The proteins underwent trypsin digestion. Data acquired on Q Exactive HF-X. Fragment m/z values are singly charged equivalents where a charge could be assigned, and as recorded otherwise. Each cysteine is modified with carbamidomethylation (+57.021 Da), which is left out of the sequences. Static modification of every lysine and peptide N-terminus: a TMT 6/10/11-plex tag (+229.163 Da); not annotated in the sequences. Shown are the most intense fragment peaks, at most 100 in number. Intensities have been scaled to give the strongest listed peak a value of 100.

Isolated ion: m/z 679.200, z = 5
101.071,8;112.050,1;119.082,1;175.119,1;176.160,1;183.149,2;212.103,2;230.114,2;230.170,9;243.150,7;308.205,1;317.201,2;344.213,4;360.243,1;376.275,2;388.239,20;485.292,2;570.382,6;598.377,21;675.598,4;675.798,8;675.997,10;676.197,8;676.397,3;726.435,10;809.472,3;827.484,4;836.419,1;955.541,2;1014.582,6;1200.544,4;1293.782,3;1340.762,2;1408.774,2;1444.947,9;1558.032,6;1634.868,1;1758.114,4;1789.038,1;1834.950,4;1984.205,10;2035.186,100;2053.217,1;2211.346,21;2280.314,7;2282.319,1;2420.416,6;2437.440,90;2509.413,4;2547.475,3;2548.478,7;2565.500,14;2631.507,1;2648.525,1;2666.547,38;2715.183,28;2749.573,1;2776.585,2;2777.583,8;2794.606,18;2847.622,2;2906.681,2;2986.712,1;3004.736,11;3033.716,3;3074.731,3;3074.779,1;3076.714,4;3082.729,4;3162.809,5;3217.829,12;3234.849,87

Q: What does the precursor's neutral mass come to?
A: Result 3390.964 Da; calc: (m/z − 1.00728) × 5.

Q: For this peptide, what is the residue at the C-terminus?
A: K, lysine.

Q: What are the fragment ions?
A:
  376.275 y1
  1444.947 y6
  1558.032 y7
  1758.114 y9
  1984.205 y11
  2211.346 y13
  2437.440 y15
  2565.500 y16
  2666.547 y17
  2794.606 y18
  3004.736 y20
  317.201 b1
  388.239 b2
  485.292 b3
  598.377 b4
  726.435 b5
  827.484 b6
  955.541 b7
  1408.774 b11
  1634.868 b13
  1834.950 b15
  2420.416 y15-NH3
  2547.475 y16-H2O
  2548.478 y16-NH3
  2648.525 y17-H2O
  2776.585 y18-H2O
  2777.583 y18-NH3
  2986.712 y20-H2O
  809.472 b6-H2O
  360.243 a2
  570.382 a4
  675.598 precursor-H2O⁵⁺
  675.798 precursor-NH3⁵⁺
  212.103 internal QT-H2O
  230.114 internal QT
  101.071 imm. Q
  230.170 tag ion
  675.997 precursor-NH3⁵⁺ isotope
  676.197 precursor-NH3⁵⁺ 2nd isotope
  676.397 precursor-NH3⁵⁺ 3rd isotope

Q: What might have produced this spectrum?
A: SAPIQTQPEARPEAELPKKQEK
Estimated confidence: 0.99

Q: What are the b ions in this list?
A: b1, b2, b3, b4, b5, b6, b7, b11, b13 and b15.